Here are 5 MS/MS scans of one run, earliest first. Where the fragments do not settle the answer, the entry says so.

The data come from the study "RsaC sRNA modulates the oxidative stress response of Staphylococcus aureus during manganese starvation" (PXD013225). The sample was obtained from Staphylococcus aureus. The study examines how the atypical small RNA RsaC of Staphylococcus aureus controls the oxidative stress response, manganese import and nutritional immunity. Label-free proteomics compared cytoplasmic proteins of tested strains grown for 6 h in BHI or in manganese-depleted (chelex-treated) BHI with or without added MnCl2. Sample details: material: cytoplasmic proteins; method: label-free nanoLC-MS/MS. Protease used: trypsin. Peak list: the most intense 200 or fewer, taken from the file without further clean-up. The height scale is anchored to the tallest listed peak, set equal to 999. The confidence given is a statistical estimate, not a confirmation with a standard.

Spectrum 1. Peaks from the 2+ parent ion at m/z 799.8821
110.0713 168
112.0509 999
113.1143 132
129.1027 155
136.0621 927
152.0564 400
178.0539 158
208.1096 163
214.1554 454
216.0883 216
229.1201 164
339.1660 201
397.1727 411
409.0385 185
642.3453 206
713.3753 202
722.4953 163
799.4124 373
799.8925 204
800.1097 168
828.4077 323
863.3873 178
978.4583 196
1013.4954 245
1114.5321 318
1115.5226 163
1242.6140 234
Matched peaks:
mz,ion
642.3453,y5
713.3753,y6 +A
828.4077,y7 +N(deam)
1013.4954,y9 +GQ
1114.5321,y10 +T
1242.6140,y12 +GA
129.1027,y1-H2O
339.1660,b3-H2O
397.1727,b4-NH3
214.1554,a2
799.8925,p++
229.1201,internal-ID
110.0713,imm(H)
Assignment: QIDGATGQN(deam)AMNHIK - strong
Modified residues: deamidation on N9 | Error: -1.4 ppm | Intensity explained: 43%

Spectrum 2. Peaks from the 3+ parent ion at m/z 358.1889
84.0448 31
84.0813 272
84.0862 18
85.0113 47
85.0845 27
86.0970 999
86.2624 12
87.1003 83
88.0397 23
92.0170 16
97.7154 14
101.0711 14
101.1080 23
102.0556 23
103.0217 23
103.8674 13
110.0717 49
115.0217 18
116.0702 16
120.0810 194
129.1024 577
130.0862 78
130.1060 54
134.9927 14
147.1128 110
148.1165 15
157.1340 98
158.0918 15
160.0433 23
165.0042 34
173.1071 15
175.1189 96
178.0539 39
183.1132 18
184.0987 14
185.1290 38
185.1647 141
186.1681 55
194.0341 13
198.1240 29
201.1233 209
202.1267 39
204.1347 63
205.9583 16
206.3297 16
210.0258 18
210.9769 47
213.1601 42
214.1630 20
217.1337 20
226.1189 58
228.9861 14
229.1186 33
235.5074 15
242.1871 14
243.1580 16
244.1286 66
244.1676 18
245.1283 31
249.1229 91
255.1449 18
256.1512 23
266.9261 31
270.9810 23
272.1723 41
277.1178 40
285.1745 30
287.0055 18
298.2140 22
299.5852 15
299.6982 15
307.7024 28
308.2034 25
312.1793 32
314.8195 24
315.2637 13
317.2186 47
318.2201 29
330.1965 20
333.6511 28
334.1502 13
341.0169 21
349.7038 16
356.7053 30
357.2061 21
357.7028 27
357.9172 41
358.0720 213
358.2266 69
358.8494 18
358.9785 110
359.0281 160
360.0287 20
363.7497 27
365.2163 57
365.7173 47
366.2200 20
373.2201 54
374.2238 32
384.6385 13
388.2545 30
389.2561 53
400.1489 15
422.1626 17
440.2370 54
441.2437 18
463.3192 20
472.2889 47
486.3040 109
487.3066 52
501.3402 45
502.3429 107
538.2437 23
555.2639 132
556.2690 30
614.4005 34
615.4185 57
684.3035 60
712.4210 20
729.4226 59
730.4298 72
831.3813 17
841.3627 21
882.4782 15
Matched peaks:
mz,ion
175.1189,y1 +R
312.1793,y2 +H
440.2370,y4 +GA
555.2639,y5 +N(deam)
684.3035,y6 +E
831.3813,y7 +F
242.1871,b2 +LK
389.2561,b3 +F
158.0918,y1-NH3
538.2437,y5-NH3
333.6511,y6-H2O++
84.0448,imm(E-H2O)
84.0813,imm(K-NH3)
86.0970,imm(L/I)
101.1080,imm(K)
102.0556,imm(E)
110.0717,imm(H)
120.0810,imm(F)
85.0845,imm(K-NH3) isotope
87.1003,imm(L/I) isotope
334.1502,y6-H2O++ isotope
441.2437,y4 isotope
556.2690,y5 isotope
Assignment: LKFEN(deam)GAHR - moderate

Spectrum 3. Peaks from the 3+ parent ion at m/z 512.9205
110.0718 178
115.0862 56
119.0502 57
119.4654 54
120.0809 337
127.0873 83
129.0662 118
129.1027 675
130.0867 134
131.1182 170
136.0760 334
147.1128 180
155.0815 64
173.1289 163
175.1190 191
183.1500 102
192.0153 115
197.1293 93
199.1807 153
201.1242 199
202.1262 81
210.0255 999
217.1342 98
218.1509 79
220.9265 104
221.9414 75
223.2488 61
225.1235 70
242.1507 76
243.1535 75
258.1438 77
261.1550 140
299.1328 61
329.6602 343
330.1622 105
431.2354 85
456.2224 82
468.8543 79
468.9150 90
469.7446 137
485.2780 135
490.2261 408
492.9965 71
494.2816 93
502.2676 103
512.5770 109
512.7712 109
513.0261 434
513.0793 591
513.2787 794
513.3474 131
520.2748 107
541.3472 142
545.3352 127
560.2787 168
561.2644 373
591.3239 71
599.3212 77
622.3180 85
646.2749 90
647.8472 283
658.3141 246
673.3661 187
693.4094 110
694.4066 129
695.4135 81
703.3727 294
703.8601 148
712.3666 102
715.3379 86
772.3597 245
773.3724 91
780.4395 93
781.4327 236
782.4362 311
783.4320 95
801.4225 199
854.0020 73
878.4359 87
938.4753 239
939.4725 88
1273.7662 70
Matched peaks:
mz,ion
147.1128,y1 +K
261.1550,y3 +GG
490.2261,y6 +GGD
561.2644,y7 +A
658.3141,y8 +P
329.6602,y8++
715.3379,y9 +G
772.3597,y10 +G
703.8601,y15++
258.1438,b2 +EK
520.2748,b4 +YV
878.4359,b8
129.1027,y1-H2O
130.0867,y1-NH3
502.2676,b4-H2O
599.3212,b5-H2O
456.2224,internal-PFGGP
120.0809,imm(F)
136.0760,imm(Y)
330.1622,y8++ isotope
Assignment: EKYVPFGGPAGGDGGK with an M+1 precursor - very strong
Modified residues: none | Intensity explained: 30% | Protein's organism: Staphylococcus aureus

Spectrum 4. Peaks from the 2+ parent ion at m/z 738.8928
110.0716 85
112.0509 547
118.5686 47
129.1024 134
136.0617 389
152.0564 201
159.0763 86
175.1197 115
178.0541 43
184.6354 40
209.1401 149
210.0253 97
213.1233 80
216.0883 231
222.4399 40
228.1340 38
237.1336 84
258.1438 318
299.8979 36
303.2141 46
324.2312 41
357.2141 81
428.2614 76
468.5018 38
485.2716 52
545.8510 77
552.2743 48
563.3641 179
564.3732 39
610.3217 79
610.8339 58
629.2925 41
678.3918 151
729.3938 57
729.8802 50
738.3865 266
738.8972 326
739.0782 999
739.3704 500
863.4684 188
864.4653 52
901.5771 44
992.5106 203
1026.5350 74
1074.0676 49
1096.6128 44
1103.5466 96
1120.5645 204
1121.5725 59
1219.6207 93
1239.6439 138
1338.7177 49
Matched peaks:
mz,ion
175.1197,y1 +R
303.2141,y2 +K
563.3641,y4 +FL
678.3918,y5 +N(deam)
863.4684,y7 +GQ
992.5106,y8 +E
1120.5645,y9 +Q
1219.6207,y10 +V
610.3217,y10++
159.0763,b2 +SA
258.1438,b3 +V
357.2141,b4 +V
485.2716,b5 +Q
1103.5466,y9-NH3
552.2743,y9-NH3++
729.8802,p-H2O++
864.4653,y7 isotope
1121.5725,y9 isotope
Assignment: SAVVQEGQN(deam)FLKR - very strong
Modified residues: deamidation on N9 | Error: -1.5 ppm | Intensity explained: 29% | Protein's organism: Staphylococcus aureus

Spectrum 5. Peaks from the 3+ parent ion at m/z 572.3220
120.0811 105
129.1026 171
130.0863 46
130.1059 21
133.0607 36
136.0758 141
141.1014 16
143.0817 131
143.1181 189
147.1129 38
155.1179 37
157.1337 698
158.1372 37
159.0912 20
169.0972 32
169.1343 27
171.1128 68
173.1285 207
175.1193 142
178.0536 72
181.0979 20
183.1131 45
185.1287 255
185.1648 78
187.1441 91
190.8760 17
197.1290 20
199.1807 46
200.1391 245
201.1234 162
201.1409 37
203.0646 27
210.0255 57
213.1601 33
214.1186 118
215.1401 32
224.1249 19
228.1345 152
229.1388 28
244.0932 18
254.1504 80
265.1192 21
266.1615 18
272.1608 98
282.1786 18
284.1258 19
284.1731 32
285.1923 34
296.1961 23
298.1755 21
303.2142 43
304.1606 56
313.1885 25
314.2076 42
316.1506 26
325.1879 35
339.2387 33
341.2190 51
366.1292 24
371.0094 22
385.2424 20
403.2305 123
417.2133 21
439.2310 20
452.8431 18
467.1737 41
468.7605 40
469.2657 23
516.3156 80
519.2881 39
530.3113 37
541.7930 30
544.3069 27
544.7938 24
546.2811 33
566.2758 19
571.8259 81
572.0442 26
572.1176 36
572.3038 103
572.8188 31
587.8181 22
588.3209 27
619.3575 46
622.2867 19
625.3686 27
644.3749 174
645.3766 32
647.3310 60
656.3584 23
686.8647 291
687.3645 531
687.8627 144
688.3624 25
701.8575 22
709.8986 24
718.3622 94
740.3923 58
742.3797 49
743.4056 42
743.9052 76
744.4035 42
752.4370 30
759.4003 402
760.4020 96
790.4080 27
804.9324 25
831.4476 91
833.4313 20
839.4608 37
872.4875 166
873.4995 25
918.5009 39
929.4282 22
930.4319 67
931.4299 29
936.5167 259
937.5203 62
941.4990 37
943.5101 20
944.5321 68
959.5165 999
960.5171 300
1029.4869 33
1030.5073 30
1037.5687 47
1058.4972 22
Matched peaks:
mz,ion
175.1193,y1 +R
304.1606,y2 +E
181.0979,y3++ +G
833.4313,y7
417.2133,y7++
587.8181,y10++ +VIE
686.8647,y12++ +PT
743.4056,y13++ +I
228.1345,b2 +NL
341.2190,b3 +I
200.1391,a2
201.1409,a2 isotope
229.1388,b2 isotope
588.3209,y10++ isotope
687.3645,y12++ isotope
687.8627,y12++ 2nd isotope
688.3624,y12++ 3rd isotope
743.9052,y13++ isotope
744.4035,y13++ 2nd isotope
Assignment: NLIPTVIETTNRGER with an M+2 precursor - weak